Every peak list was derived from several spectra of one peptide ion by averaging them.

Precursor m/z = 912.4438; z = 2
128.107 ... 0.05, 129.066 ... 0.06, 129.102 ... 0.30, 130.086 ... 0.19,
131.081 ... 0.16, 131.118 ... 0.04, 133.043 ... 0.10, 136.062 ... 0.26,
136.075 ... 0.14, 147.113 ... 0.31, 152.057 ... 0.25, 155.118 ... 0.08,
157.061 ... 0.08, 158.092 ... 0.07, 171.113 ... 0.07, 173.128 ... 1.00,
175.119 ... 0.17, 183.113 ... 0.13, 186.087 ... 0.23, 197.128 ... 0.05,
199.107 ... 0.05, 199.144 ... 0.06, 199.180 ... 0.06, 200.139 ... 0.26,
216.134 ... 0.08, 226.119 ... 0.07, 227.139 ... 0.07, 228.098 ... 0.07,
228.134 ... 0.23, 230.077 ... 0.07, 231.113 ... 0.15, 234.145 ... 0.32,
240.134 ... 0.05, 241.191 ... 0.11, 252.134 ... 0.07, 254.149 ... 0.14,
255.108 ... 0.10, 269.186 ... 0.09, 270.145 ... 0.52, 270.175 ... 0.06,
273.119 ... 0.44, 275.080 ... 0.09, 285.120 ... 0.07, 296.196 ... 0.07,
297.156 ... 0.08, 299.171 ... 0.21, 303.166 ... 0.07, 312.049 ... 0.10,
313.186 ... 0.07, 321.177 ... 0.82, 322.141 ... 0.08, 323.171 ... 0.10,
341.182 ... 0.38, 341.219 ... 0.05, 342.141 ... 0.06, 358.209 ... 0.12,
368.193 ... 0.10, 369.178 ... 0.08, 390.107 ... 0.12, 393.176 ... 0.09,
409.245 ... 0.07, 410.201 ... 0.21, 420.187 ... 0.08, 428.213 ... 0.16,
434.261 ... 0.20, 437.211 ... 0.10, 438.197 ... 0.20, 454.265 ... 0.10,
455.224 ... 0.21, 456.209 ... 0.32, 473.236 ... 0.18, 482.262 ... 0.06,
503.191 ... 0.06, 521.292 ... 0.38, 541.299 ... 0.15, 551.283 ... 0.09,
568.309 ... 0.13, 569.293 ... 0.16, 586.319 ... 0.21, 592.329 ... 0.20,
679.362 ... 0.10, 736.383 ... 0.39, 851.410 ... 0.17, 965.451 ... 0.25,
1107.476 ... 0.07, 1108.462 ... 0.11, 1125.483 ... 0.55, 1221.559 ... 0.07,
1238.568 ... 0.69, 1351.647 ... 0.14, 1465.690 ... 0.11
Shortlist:
#1 SLSANILC[Carbamidomethyl]NDGSASISSK 0.99
Modified residues: carbamidomethylation on C8
Formula: C73H126N22O30S
Peak annotations: y1-H2O at 129.102 | y1-NH3 at 130.086 | Imm-C(cam) at 133.043 | y1 at 147.113 | int(AN-CO) at 158.092 | a2 at 173.128 | b2-H2O at 183.113 | int(AN) at 186.087 | int(NI-CO) at 200.139 | y2-H2O at 216.134 | int(NI) at 228.134 | int(ND) at 230.077 | y2 at 234.145 | int(SAN-H2O) at 255.108 | b3-H2O at 270.145 | int(SAN) at 273.119 | int(C[Carbamidomethyl]N) at 275.080 | int(ANI) at 299.171 | y3-H2O at 303.166 | y3 at 321.177 | b4-H2O at 341.182 | int(NIL) at 341.219 | int(C[Carbamidomethyl]ND) at 390.107 | y4 at 434.261 | b5-H2O at 455.224 | b5-NH3 at 456.209 | b5 at 473.236 | int(LC[Carbamidomethyl]ND) at 503.191 | y5 at 521.292 | b6-H2O at 568.309 | b6-NH3 at 569.293 | b6 at 586.319 | y6 at 592.329 | y7 at 679.362 | y8 at 736.383 | y9 at 851.410 | y10 at 965.451 | y11-H2O at 1107.476 | y11-NH3 at 1108.462 | y11 at 1125.483 | y12 at 1238.568 | y13 at 1351.647 | y14 at 1465.690

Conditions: Organism(s): Escherichia coli. Fragmentation by HCD.